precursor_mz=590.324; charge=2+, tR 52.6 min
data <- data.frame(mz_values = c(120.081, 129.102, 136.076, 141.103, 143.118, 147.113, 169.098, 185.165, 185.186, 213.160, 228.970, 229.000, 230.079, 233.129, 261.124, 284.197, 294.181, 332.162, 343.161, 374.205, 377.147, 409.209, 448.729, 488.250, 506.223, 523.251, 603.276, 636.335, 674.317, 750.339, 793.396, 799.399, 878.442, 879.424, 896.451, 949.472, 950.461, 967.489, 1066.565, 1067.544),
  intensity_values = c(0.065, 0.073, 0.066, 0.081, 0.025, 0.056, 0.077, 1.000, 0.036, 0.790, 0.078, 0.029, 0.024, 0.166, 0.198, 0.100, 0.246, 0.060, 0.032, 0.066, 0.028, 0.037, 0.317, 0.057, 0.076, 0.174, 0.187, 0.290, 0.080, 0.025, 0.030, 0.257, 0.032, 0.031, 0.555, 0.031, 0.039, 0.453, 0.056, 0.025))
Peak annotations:
y1 +K	147.113
y2 +F	294.181
y3 +D	409.209
y4 +N	523.251
y5 +L	636.335
y6 +Y	799.399
y7 +P	896.451
y7 2+	448.729
y8 +A	967.489
y9 +V	1066.565
b2 +IV	213.160
b3 +A	284.197
y1-H2O	129.102
y4-NH3	506.223
y7-H2O	878.442
y7-NH3	879.424
y8-H2O	949.472
y8-NH3	950.461
a2	185.165
internal-AP-CO	141.103
internal-AP	169.098
internal-ND	230.079
internal-PY-CO	233.129
internal-PY	261.124
internal-APY	332.162
internal-LND	343.161
internal-PYL	374.205
internal-NDF	377.147
internal-PYLN	488.250
internal-PYLND	603.276
imm F	120.081
imm Y	136.076
Putative peptide: IVAPYLNDFK
Probability correct: 0.99
Theoretical neutral mass: 1178.6336 Da
Explained intensity: 95%
Bonds covered: 9 of 9
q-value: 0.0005
Neutral mass: 1178.633 Da
Stretches of unproven order: none

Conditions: Sample conditions: organism: Metallosphaera javensis; material: whole cells; treatment: none (host monoculture). Enzyme used for proteolysis: trypsin. Mass spectrometer: Orbitrap Exploris 480. Fragmentation method: HCD.